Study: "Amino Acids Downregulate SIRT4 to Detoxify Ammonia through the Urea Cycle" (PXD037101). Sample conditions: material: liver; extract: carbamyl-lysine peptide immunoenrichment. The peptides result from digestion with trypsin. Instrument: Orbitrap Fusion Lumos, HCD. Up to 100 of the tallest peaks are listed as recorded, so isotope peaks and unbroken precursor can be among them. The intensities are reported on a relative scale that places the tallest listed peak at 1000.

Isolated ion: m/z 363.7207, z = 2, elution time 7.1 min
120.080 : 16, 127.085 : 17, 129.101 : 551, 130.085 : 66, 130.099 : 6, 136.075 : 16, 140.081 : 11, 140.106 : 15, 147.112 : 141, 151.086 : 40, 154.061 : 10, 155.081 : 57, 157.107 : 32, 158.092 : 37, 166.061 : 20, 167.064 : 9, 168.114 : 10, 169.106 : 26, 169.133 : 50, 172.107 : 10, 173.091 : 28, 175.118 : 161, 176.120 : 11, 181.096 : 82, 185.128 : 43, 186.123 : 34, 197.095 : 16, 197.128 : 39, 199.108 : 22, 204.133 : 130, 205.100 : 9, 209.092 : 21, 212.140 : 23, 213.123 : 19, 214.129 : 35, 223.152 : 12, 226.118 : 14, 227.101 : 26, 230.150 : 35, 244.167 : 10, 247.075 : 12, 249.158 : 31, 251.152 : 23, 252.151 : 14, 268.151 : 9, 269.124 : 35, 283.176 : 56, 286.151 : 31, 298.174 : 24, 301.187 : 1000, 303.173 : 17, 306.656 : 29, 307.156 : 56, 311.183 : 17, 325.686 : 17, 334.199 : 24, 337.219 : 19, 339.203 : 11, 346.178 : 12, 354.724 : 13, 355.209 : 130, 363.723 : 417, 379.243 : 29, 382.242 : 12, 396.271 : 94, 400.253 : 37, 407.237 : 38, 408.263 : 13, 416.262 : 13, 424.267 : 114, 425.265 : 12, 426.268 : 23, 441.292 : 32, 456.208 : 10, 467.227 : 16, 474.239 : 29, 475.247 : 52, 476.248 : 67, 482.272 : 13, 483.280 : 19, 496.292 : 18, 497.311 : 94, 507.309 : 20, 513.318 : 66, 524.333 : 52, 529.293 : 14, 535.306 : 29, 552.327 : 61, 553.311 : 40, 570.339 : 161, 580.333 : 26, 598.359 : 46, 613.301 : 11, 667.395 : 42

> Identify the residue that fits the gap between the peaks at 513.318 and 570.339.
The two peaks differ by 57.021; this matches glycine (G), residue mass 57.021.

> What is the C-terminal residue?
R, that is, arginine.

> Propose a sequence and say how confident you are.
1. RGPLAGR (prob. 0.99)

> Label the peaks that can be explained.
363.723 precursor(2+), 175.118 y1, 570.339 y6, 355.209 precursor-NH3(2+), 424.267 b4, 396.271 a4, 513.318 y5, 552.327 b6, 524.333 a6, 553.311 y6-NH3, 407.237 b4-NH3, 158.092 y1-NH3, 214.129 b2, 157.107 y1-H2O, 286.151 y3-NH3, 535.306 b6-NH3, 496.292 y5-NH3, 311.183 b3, 303.173 y3, 354.724 precursor-H2O(2+), 416.262 y4, 339.203 internal GPLA, 176.120 y1+i, 268.151 b6-NH3(2+)
Probable second peptide in the scan: KTPVPGK, 2+, precursor 363.73. Ions: 147.112 y1, 204.133 y2, 230.150 b2, 301.187 y3, 400.253 y4, 426.268 b4, 497.311 y5, 598.359 y6